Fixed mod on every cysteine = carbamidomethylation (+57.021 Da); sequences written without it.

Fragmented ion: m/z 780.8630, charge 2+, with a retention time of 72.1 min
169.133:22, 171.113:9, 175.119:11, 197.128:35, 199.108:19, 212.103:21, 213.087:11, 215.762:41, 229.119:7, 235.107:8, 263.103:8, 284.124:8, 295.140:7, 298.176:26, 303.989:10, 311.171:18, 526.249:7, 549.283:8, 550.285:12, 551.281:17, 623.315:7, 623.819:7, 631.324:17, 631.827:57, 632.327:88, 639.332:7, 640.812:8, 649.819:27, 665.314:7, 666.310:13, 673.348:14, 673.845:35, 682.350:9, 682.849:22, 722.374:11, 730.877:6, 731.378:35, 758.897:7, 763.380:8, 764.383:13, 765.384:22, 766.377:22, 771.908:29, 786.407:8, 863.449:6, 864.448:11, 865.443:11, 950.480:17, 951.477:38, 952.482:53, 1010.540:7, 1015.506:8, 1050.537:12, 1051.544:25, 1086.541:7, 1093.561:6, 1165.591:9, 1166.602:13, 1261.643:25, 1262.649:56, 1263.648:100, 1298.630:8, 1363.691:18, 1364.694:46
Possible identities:
* FDPDATQFIEYSK 90%
Mods: none
Calculated mass: 1559.7144 Da
Intensity explained: 8%
Bond coverage: 6 of 12
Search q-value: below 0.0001
Protein: Sodium channel protein (SCN9A, M0QVY7)
Location: 1788-1800
Organism: Bos taurus
Measured neutral mass: 1559.711 Da
Ions assigned: y4 526.249 | y5 639.332 | y6 786.407 | y8 1015.506 | y9 1086.541 | y11 1298.630 | y11^2 649.819 | b2 263.103 | y11-H2O^2 640.812 | a2 235.107

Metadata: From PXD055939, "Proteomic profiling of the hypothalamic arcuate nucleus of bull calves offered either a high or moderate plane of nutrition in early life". Sampled organism(s): Bos taurus. Conditions of this sample: material: hypothalamic arcuate nucleus. The proteins were cleaved with trypsin. Precursors were fragmented using HCD; instrument: Q Exactive HF.